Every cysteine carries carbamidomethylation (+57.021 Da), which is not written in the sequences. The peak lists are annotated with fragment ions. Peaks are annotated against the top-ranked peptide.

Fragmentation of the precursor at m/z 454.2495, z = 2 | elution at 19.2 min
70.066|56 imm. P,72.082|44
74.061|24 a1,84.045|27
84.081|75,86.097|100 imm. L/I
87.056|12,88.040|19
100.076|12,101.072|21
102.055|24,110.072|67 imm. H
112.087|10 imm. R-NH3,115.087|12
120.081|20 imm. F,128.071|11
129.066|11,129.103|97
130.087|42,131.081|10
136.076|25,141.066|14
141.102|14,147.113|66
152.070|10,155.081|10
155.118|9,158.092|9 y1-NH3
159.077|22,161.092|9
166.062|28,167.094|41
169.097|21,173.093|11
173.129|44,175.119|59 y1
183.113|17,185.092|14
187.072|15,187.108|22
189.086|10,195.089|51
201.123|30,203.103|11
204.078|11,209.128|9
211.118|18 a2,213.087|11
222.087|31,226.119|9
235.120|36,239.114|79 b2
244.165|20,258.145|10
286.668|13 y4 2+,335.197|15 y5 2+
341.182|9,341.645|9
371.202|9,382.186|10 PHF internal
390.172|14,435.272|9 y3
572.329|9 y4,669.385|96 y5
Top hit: THPHFIR (leaning)

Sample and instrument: Organisms in this study: Caenorhabditis elegans and Homo sapiens. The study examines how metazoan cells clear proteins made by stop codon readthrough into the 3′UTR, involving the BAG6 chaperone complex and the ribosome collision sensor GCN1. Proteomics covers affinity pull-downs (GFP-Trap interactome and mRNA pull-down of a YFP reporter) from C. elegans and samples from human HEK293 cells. Cleaved with trypsin. Instrument used: Q Exactive HF. Fragmentation used: HCD.